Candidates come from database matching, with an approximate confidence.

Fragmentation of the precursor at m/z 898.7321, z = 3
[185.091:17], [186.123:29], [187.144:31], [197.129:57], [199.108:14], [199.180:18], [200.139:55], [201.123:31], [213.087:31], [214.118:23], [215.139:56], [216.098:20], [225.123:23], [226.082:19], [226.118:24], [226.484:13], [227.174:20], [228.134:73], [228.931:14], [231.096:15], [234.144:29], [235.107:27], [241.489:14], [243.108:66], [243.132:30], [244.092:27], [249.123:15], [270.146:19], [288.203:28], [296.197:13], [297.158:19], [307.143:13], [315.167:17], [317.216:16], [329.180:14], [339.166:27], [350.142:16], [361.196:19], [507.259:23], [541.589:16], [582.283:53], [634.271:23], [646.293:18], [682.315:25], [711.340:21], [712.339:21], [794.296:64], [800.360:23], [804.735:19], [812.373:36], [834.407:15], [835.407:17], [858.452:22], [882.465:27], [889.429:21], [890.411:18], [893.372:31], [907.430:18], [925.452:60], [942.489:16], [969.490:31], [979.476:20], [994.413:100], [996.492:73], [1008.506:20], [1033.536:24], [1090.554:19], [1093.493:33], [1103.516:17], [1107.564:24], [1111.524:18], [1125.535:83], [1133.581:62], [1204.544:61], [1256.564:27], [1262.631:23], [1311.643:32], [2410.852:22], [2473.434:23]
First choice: NIVQQQFC[+57.0215]GEYAYVTVC[+57.0215]NQC[+57.0215]GR (prob. 90%)
Error: -1.5 ppm
Cleavages seen: 9 of 21
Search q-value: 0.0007
Residues whose order the peaks leave open: N1-I2, V3-F7, C8-E10, Y11-A12, N18-R22
What each peak is: a2 200.139; b2 228.134; y5 634.271; y6 794.296; b7 858.452; y7 893.372; y8 994.413; y9 1093.493; b10 1204.544; y10 1256.564

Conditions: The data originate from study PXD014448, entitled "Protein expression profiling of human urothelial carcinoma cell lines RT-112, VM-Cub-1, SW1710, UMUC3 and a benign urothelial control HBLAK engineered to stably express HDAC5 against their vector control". Taxon: Homo sapiens. Sample details: strain: UM-UC-3; material: cultured cells; genotype: empty vector control; health: urothelial carcinoma; medium: DMEM GlutaMAX with 10% fetal calf serum. Peptides were produced with trypsin as the protease. Recorded with HCD fragmentation (instrument: Q Exactive).